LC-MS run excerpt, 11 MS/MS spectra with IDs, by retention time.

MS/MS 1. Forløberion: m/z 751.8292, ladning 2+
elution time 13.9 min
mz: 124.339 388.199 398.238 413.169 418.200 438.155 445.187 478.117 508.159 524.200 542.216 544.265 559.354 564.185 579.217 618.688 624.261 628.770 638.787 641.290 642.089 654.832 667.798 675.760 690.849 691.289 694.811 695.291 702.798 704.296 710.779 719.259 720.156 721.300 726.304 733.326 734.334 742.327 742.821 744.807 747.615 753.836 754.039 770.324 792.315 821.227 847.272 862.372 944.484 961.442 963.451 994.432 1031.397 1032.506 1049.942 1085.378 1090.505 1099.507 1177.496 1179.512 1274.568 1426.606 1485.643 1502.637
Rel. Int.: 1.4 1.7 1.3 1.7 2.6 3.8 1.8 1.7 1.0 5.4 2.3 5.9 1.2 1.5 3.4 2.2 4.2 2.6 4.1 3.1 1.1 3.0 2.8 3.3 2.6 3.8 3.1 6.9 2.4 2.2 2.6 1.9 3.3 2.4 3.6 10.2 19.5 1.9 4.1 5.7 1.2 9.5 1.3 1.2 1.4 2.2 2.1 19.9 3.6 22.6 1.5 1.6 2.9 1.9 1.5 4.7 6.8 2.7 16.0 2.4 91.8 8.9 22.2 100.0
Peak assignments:
y7: 733.326
y8 +E: 862.372
y9 +V: 961.442
y10 +E: 1090.505
y11 +S: 1177.496
y12 +P: 1274.568
y13²⁺ +N: 694.811
b4: 413.169
b5 +E: 542.216
b6 +V: 641.290
b7 +E: 770.324
y5-NH3: 544.265
y12-H2O²⁺: 628.770
b5-H2O: 524.200
b6-NH3: 624.261
precursor-H2O²⁺: 742.821
internal-SEVE: 445.187
Ranked matches:
#1 NNPSEVEGDDDLAK | 90%
Monoisotopic mass: 1501.6532 Da; Mass error: -6.3 ppm; Intensity explained: 43%; Species: Periconia digitata; Residues whose order the peaks leave open: G8-K14

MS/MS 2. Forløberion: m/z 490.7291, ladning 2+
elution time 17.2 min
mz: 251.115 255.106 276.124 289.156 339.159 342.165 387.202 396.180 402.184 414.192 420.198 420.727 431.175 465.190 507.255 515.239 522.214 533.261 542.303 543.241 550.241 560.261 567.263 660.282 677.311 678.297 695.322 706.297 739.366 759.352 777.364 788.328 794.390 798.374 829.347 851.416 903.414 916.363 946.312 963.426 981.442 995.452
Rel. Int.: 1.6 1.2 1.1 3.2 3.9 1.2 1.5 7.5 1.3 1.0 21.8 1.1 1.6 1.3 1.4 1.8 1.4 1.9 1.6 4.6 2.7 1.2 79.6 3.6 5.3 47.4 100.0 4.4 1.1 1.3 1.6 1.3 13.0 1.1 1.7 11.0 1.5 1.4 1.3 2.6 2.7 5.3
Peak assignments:
y2 +NR: 289.156
y3 +M: 420.198
y4 +F: 567.263
y5 +Q: 695.322
y6 +V: 794.390
y7 +G: 851.416
b4: 414.192
y4-NH3: 550.241
y5-NH3: 678.297
y6-NH3: 777.364
b4-H2O: 396.180
b7-H2O: 788.328
Ranked matches:
#1 EGVQFMNR | 99%
Monoisotopic mass: 979.4546 Da; Mass error: -11.1 ppm; Intensity explained: 82%; Species: Periconia digitata; Residues whose order the peaks leave open: N7-R8

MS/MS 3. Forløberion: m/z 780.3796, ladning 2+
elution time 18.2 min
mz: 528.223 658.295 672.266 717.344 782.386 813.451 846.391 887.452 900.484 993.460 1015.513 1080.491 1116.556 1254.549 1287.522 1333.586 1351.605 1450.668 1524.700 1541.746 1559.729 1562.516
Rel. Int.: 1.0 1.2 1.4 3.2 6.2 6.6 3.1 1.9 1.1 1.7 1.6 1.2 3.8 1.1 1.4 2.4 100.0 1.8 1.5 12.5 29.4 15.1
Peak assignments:
y8: 813.451
y9 +S: 900.484
y10 +D: 1015.513
y11 +T: 1116.556
b5-NH3: 528.223
Ranked matches:
#1 QSDITDSPAAASIQR | 90%
Monoisotopic mass: 1558.7587 Da; Mass error: -9.0 ppm; Intensity explained: 7%; Species: Periconia digitata; Residues whose order the peaks leave open: Q1-I4, P8-R15

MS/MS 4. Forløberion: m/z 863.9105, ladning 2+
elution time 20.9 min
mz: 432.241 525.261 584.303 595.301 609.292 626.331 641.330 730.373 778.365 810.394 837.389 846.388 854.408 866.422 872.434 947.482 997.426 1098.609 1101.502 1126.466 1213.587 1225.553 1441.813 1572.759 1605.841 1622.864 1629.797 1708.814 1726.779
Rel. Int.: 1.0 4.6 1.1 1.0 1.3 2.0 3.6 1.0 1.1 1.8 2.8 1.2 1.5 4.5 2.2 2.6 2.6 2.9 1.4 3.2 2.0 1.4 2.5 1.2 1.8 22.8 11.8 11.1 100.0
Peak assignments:
y4: 432.241
y5 +Y: 595.301
y7 +NQ: 837.389
y8 +C[Carbamidomethyl]: 997.426
y9 +E: 1126.466
y10 +V: 1225.553
precursor: 1726.779
Ranked matches:
#1 TALDTVEC[Carbamidomethyl]NQYSPTK | 90%
Monoisotopic mass: 1725.7880 Da; Mass error: +10.7 ppm; Intensity explained: 57%; Species: Periconia digitata; Residues whose order the peaks leave open: T1-T5, N9-Q10, S12-K15

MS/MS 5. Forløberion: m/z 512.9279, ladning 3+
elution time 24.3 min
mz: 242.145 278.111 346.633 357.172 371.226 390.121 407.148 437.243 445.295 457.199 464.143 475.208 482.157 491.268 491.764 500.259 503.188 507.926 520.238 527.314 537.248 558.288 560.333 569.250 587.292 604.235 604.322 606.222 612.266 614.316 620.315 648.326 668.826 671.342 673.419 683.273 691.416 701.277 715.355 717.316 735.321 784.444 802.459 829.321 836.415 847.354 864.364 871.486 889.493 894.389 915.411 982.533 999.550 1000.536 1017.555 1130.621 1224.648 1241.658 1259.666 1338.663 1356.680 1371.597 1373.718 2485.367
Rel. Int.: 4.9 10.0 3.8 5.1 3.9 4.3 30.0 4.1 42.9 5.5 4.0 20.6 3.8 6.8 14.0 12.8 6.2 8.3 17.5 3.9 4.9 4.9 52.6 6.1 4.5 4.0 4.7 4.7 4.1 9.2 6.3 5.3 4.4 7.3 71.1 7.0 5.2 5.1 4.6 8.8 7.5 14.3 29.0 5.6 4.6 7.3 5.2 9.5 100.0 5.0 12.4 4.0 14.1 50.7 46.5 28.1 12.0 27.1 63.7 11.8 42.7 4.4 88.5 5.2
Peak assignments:
y5: 560.333
y6 +L: 673.419
y7 +E: 802.459
y8 +S: 889.493
y9 +Q: 1017.555
y10 +L: 1130.621
y11 +E: 1259.666
y12 +N: 1373.718
b2 +YN: 278.111
b3 +E: 407.148
b4 +L: 520.238
b6 +QS: 735.321
b7 +E: 864.364
y7-H2O: 784.444
y8-H2O: 871.486
y9-H2O: 999.550
y9-NH3: 1000.536
y11-H2O: 1241.658
y12-NH3: 1356.680
b3-NH3: 390.121
b6-H2O: 717.316
b7-NH3: 847.354
internal-NEL: 357.172
Ranked matches:
#1 YNELQSELDGLKK | 99%
Monoisotopic mass: 1535.7831 Da; Mass error: -13.8 ppm; Intensity explained: 71%; Species: Periconia digitata; Residues whose order the peaks leave open: D9-K13

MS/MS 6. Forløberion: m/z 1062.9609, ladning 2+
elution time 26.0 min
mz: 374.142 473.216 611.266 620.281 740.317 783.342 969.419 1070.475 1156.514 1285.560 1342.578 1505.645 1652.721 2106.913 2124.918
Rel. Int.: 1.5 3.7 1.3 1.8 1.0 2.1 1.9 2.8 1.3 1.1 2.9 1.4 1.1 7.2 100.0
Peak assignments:
y6: 740.317
y9 +GTA: 969.419
y10 +T: 1070.475
y12 +SQ: 1285.560
y13 +G: 1342.578
y14 +Y: 1505.645
y15 +F: 1652.721
b3 +NC[Carbamidomethyl]V: 374.142
b4 +V: 473.216
b5 +F: 620.281
b6 +Y: 783.342
b10: 1156.514
precursor: 2124.918
Ranked matches:
#1 NC[Carbamidomethyl]VVFYGSQTGTAEDYASR | 90%
Monoisotopic mass: 2123.9218 Da; Mass error: -6.9 ppm; Intensity explained: 93%; Species: Periconia digitata; Residues whose order the peaks leave open: N1-V3, S8-Q9, G11-A13, E14-R19

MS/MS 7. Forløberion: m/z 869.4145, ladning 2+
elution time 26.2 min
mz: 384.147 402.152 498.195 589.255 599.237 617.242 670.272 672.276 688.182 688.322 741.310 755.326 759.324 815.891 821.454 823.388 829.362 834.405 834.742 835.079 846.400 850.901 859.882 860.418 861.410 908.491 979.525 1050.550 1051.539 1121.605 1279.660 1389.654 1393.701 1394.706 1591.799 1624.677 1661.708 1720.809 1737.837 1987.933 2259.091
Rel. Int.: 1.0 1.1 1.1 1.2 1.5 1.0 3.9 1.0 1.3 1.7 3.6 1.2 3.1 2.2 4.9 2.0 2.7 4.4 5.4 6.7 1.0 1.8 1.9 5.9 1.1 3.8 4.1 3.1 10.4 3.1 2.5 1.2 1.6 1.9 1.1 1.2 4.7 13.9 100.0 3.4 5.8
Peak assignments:
y7: 821.454
y8 +S: 908.491
y9 +A: 979.525
y10 +A: 1050.550
y11 +A: 1121.605
y13 +GT: 1279.660
y15 +GG: 1393.701
b5: 402.152
b8 +GGT: 617.242
b10 +AA: 759.324
b16: 1389.654
b5-H2O: 384.147
b7-H2O: 498.195
b8-H2O: 599.237
b9-H2O: 670.272
b10-H2O: 741.310
a8: 589.255
precursor-H2O²⁺: 860.418
precursor: 1737.837
y15 M+1: 1394.706
Ranked matches:
#1 GTGEGGGTAAASPYVIAMK | 90%
Monoisotopic mass: 1736.8403 Da; Mass error: -14.9 ppm; Intensity explained: 67%; Species: Periconia digitata; Residues whose order the peaks leave open: G1-E4, G7-T8, P13-I16, A17-K19

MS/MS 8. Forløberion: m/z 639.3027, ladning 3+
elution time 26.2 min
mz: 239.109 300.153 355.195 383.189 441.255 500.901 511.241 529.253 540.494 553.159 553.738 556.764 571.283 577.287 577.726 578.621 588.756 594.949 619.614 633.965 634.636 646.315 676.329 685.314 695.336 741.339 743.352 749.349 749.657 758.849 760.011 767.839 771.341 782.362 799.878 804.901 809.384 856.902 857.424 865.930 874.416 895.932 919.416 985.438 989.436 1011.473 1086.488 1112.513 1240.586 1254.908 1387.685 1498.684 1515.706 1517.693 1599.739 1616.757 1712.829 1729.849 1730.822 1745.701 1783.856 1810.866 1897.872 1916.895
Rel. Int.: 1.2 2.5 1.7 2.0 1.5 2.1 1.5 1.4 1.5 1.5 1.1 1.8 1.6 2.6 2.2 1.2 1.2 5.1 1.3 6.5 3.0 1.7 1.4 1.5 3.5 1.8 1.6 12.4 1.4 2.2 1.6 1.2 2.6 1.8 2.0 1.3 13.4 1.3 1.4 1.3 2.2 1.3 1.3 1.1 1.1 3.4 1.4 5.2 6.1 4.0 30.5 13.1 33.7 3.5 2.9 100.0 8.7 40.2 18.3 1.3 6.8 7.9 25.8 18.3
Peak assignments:
y5: 646.315
y7 +EV: 874.416
y8 +H: 1011.473
y9 +T: 1112.513
y9²⁺: 556.764
y10 +Q: 1240.586
y11 +F: 1387.685
y12 +Q: 1515.706
y13 +T: 1616.757
y14 +L: 1729.849
y14³⁺: 577.287
b3 +DAL: 300.153
b5 +TQ: 529.253
b6 +F: 676.329
y11-H2O²⁺: 685.314
y12-NH3: 1498.684
y12-H2O²⁺: 749.349
y13-NH3: 1599.739
y13-H2O²⁺: 799.878
y14-NH3: 1712.829
y14-NH3²⁺: 856.902
y15-NH3: 1783.856
b4-H2O: 383.189
b5-H2O: 511.241
Ranked matches:
#1 DALTQFQTHEVDQVER | 99%
Monoisotopic mass: 1914.9072 Da; Mass error: -10.9 ppm; Intensity explained: 65%; Species: Periconia digitata; Residues whose order the peaks leave open: D1-A2, E10-V11, D12-R16

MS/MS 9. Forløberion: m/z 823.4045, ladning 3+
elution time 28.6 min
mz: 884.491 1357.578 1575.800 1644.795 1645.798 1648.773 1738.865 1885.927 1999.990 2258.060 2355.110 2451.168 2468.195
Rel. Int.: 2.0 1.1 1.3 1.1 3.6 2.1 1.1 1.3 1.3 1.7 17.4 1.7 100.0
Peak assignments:
y9: 884.491
y15: 1575.800
y16 +Y: 1738.865
y17 +F: 1885.927
y18 +N: 1999.990
y20 +EE: 2258.060
y21 +P: 2355.110
b11: 1357.578
precursor: 2468.195
Ranked matches:
#1 IPEENFYYTEANLGGEKPAVAR | 90%
Monoisotopic mass: 2467.2020 Da; Mass error: -4.2 ppm; Intensity explained: 94%; Species: Periconia digitata; Residues whose order the peaks leave open: Y8-A11, N12-L13, G14-R22

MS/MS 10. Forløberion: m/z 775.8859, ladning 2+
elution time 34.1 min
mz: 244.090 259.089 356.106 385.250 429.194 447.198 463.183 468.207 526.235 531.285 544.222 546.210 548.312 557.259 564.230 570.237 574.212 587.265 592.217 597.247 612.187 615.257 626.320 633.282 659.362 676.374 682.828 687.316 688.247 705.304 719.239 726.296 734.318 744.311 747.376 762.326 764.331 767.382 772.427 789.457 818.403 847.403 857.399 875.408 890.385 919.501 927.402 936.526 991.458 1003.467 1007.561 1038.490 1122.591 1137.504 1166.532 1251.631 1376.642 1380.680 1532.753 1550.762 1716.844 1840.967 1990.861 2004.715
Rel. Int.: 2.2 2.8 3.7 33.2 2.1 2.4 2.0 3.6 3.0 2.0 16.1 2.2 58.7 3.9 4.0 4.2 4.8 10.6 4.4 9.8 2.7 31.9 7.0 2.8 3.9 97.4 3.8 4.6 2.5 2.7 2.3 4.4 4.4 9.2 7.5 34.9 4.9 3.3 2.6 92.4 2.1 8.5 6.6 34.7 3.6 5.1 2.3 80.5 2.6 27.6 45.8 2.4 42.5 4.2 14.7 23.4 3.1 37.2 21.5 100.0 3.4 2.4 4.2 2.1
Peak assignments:
y3 +PIR: 385.250
y4 +Y: 548.312
y5 +Q: 676.374
y6 +I: 789.457
y7 +F: 936.526
y8 +A: 1007.561
y9 +D: 1122.591
y10 +E: 1251.631
y10²⁺: 626.320
y11 +E: 1380.680
y12²⁺ +L: 747.376
b4: 429.194
b5 +D: 544.222
b6 +A: 615.257
b7 +F: 762.326
b8 +I: 875.408
b9 +Q: 1003.467
b10 +Y: 1166.532
y4-NH3: 531.285
y6-NH3: 772.427
y7-NH3: 919.501
b6-H2O: 597.247
b7-H2O: 744.311
b8-H2O: 857.399
a6: 587.265
precursor-NH3²⁺: 767.382
internal-EE: 259.089
internal-EDAF: 463.183
Ranked matches:
#1 GLEEDAFIQYPIR | 99%
Monoisotopic mass: 1549.7777 Da; Mass error: -13.2 ppm; Intensity explained: 76%; Species: Periconia digitata; Residues whose order the peaks leave open: P11-R13

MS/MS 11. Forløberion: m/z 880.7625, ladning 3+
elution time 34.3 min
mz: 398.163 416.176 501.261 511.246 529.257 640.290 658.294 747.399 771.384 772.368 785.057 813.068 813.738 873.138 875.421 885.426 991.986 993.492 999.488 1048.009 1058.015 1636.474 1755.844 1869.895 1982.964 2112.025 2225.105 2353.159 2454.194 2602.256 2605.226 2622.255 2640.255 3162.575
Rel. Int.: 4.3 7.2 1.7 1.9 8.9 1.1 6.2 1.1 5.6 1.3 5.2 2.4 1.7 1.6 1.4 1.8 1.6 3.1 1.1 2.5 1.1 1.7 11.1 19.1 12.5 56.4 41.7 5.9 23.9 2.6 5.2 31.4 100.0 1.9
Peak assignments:
y7: 747.399
y16: 1755.844
y17 +N: 1869.895
y18 +I: 1982.964
y18²⁺: 991.986
y19 +E: 2112.025
y20 +I: 2225.105
y21 +Q: 2353.159
y21³⁺: 785.057
y22 +T: 2454.194
b4: 416.176
b5 +I: 529.257
b6 +E: 658.294
b7 +I: 771.384
b8 +N: 885.426
y19-NH3²⁺: 1048.009
b4-H2O: 398.163
b5-H2O: 511.246
b6-H2O: 640.290
a5: 501.261
precursor: 2640.255
Ranked matches:
#1 DATQIEINPLSETTDHQVLAMDAK | 90%
Monoisotopic mass: 2639.2749 Da; Mass error: -3.5 ppm; Intensity explained: 85%; Species: Periconia digitata; Residues whose order the peaks leave open: D1-A2, P9-Q17, V18-K24

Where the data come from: The sample under study is from Periconia digitata. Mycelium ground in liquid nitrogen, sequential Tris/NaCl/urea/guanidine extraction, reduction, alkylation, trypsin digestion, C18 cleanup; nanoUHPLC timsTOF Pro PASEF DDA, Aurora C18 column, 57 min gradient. Conditions of this sample: strain: Y3 (CNCM I-4278); material: mycelium. The digest was prepared with trypsin. These spectra were measured on timsTOF Pro.